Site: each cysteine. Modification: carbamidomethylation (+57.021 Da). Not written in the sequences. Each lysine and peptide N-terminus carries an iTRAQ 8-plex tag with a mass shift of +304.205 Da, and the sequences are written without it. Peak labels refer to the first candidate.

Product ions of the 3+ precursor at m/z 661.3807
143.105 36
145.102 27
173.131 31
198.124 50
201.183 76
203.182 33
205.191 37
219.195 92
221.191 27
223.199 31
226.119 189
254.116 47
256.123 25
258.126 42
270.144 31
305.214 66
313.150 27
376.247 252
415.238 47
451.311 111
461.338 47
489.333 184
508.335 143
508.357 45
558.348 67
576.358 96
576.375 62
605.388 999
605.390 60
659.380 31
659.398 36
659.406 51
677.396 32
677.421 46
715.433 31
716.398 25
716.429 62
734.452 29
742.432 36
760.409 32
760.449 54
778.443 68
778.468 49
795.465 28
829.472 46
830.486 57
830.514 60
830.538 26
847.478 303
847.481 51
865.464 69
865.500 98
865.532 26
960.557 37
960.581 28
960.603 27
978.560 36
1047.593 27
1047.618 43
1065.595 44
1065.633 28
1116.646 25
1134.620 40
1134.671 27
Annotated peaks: 451.31 = y1 +K, 508.34 = y2 +G, 605.39 = y3 +P, 830.51 = y5 +PQ, 376.25 = b1 +A, 489.33 = b2 +L, 576.36 = b3 +S, 677.42 = b4 +T, 778.47 = b5 +T, 865.50 = b6 +S, 978.56 = b7 +I, 1065.60 = b8 +S, 715.43 = y4-H2O, 716.43 = y4-NH3, 558.35 = b3-H2O, 659.41 = b4-H2O, 760.45 = b5-H2O, 847.48 = b6-H2O, 960.56 = b7-H2O, 1047.59 = b8-H2O, 1134.62 = b9-H2O, 461.34 = a2, 313.15 = int SPQ
Proposed peptide: ALSTTSISSPQPGK [firm]
Modifications: only the fixed ones
Formula: C72[13C]14H148N22[15N]2O28
Precursor error: -5.2 ppm
Matched intensity: 36%
Neutral mass: 1981.120 Da
Residues the ladder does not order: P10-Q11

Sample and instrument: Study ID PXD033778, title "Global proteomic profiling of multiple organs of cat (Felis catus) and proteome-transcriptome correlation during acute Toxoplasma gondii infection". The sample derives from Felis catus. Sample conditions: time: 7 days post-infection. Cleavage enzyme: trypsin. The peptides were measured on TripleTOF 5600.